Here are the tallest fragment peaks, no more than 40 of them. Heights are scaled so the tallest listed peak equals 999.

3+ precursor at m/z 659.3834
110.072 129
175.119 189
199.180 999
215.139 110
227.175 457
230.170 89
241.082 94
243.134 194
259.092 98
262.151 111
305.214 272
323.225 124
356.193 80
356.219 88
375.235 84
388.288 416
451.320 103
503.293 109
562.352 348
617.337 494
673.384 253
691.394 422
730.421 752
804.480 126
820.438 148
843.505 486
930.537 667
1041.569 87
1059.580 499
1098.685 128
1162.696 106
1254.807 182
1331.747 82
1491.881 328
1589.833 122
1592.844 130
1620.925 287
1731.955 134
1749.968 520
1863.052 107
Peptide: LLEEK(tmtpro)ESLINQLSR (99%)
PTMs: a TMTpro tag on K5
Elemental formula: C80[13C]7H151N21[15N]2O28
Precursor error: +0.5 ppm
Backbone bonds with an ion: 13 of 13
Stretches of unproven order: none
What each peak is: {"y1": 175.119, "a2": 199.180, "internal LE-CO": 215.139, "b2": 227.175, "internal EE-H2O": 241.082, "internal LE": 243.134, "internal EE": 259.092, "y2": 262.151, "tag ion": 305.214, "internal INQ": 356.193, "b3": 356.219, "y3": 375.235, "y4": 503.293, "internal EK(tmtpro)": 562.352, "y5": 617.337, "internal EEK(tmtpro)-H2O": 673.384, "internal EEK(tmtpro)": 691.394, "y6": 730.421, "internal LEEK(tmtpro)": 804.480, "internal EEK(tmtpro)E": 820.438, "y7": 843.505, "y8": 930.537, "y9-H2O": 1041.569, "y9": 1059.580, "y10": 1491.881, "y11": 1620.925, "y12-H2O": 1731.955, "y12": 1749.968, "y13": 1863.052}

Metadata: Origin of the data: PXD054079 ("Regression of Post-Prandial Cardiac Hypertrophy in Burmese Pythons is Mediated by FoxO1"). Derived from Python bivittatus. The proteins were cleaved with trypsin. Acquisition instrument: Q Exactive HF-X. Charge deconvolution was applied to those fragments whose charge was readable.